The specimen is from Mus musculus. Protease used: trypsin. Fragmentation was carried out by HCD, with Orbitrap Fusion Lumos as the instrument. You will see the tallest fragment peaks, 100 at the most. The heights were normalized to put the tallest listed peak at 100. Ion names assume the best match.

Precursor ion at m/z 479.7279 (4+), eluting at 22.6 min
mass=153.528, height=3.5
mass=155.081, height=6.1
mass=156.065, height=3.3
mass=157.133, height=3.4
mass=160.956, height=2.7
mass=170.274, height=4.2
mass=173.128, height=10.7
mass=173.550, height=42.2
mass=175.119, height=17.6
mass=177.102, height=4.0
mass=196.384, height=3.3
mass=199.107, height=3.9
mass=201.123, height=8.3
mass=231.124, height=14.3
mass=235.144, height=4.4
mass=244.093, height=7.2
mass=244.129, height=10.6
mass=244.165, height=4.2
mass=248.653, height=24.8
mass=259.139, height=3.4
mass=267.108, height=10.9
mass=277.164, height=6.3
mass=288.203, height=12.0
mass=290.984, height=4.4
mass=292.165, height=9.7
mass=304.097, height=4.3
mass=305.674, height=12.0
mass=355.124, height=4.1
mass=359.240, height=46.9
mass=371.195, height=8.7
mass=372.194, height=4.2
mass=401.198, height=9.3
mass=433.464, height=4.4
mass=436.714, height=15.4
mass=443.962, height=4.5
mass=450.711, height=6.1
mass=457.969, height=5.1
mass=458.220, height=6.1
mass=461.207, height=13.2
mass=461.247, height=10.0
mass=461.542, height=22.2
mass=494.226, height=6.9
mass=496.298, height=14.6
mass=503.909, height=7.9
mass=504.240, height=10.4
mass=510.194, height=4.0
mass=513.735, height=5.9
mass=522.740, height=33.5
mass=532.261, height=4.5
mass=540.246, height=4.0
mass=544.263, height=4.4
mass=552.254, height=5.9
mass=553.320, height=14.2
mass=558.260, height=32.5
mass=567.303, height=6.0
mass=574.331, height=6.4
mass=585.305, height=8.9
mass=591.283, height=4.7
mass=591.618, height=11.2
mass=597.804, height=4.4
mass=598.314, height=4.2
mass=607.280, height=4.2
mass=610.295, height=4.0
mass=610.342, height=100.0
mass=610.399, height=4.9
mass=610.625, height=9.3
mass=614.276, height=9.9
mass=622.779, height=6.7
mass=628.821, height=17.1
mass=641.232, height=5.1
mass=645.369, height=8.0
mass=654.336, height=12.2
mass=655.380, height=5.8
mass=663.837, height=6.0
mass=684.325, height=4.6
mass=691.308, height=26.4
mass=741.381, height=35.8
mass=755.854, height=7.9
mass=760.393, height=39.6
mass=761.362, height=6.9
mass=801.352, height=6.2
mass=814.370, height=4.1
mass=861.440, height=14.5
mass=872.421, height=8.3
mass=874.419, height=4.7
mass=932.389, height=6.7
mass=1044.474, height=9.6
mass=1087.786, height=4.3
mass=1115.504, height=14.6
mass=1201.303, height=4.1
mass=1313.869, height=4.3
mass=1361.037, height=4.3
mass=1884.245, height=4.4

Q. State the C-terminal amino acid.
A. R = arginine.

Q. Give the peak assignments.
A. y1 (175.12) | y2 (288.20) | y3 (359.24) | y4 (496.30) | y4++ (248.65) | y5 (553.32) | y5++ (277.16) | y6 (610.34) | y6++ (305.67) | y7 (741.38) | y7++ (371.20) | y9++ (494.23) | y11 (1115.50) | y11++ (558.26) | y12++ (622.78) | y13++ (691.31) | y13+++ (461.21) | y14+++ (503.91) | y16+++ (591.28) | y17+++ (610.30) | y17++++ (457.97) | b3 (244.13) | b7++ (401.20) | b8 (872.42) | b8++ (436.71) | b10 (1044.47) | b10++ (522.74) | b5-H2O++ (259.14) | b6-H2O (654.34) | b10-H2O++ (513.74) | int. AGD (244.09) | int. HE (267.11) | int. YK (292.17) | int. GDM (304.10) | y17++++ M+1 (458.22) | y13+++ M+1 (461.54) | y14+++ M+1 (504.24)

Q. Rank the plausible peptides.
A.
#1 SGVYKHEAGDMMGGHAIR	0.99